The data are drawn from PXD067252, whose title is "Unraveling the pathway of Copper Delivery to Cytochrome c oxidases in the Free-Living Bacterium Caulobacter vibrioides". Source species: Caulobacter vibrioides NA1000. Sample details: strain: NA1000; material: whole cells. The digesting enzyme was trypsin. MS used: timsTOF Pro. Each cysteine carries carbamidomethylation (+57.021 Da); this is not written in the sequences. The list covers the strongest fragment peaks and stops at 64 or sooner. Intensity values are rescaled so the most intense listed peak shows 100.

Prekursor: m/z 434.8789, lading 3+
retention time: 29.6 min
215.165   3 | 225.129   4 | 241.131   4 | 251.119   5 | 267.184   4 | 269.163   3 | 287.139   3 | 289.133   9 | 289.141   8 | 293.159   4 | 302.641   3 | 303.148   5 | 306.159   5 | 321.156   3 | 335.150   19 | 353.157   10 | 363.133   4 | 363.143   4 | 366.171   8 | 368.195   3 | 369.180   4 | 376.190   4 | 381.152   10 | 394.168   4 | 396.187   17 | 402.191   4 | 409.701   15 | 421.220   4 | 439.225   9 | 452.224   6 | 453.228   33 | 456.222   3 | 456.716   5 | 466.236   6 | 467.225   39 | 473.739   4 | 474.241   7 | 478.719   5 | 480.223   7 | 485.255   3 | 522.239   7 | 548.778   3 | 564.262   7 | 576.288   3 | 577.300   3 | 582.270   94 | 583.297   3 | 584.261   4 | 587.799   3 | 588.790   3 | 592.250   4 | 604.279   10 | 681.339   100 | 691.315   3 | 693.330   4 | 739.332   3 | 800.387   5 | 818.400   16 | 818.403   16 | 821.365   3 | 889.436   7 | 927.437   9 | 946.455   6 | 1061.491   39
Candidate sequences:
#1 QLDGAHVEFMR (prob. 99%)
Elemental formula: C56H87N17O17S
Monoisotopic mass: 1301.6187 Da
Matched intensity: 65%
Bonds covered: 8 of 10
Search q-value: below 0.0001
Measured neutral mass: 1301.615 Da
Order not fixed by the main ion series: Q1-L2, M10-R11
Identified fragments:
306.16 → y2
453.23 → y3
582.27 → y4
681.34 → y5
818.40 → y6
409.70 → y6²⁺
889.44 → y7
946.46 → y8
1061.49 → y9
289.13 → y2-NH3
564.26 → y4-H2O
800.39 → y6-H2O
522.24 → y9-H2O²⁺
396.19 → b4-H2O
467.23 → b5-H2O
604.28 → b6-H2O
376.19 → int VEF
381.15 → int DGAH